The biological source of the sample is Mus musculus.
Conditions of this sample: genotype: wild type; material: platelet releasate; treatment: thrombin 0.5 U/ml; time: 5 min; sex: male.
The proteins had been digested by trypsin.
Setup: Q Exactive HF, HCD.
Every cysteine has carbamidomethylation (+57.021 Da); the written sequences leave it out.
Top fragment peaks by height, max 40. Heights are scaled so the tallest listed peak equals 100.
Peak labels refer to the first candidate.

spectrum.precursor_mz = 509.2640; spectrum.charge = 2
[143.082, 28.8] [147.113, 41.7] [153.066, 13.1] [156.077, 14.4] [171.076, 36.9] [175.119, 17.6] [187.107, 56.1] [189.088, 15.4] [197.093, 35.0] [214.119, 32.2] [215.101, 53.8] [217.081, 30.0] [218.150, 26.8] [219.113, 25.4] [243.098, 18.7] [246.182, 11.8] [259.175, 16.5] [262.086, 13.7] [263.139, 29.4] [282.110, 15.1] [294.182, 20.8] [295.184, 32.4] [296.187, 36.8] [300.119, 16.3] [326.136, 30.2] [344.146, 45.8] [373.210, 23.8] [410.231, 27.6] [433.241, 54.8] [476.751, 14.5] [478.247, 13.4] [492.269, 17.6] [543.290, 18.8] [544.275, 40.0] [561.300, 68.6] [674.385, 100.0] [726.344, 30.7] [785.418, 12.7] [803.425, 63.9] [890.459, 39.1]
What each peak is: 147.113 = y1, 187.107 = a2, 189.088 = SE-CO internal, 197.093 = b2-H2O, 215.101 = b2, 217.081 = SE internal, 218.150 = y2, 326.136 = b3-H2O, 344.146 = b3, 433.241 = y4, 543.290 = y5-H2O, 544.275 = y5-NH3, 561.300 = y5, 674.385 = y6, 785.418 = y7-H2O, 803.425 = y7, 890.459 = y8
Proposed peptide: [+26.0157]-TSEIQSQAK, strong, 85%
Modifications: an acetaldehyde adduct on the N-terminus
Precursor error: -0.4 ppm
Bonds covered: 7 of 8
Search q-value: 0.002
From protein: Apolipoprotein A-II (Apoa2, P09813)
Position in protein: 54-62
Protein's organism: Mus musculus
Observed mass: 1016.513 Da
Order not shown by the fragments: S6-Q7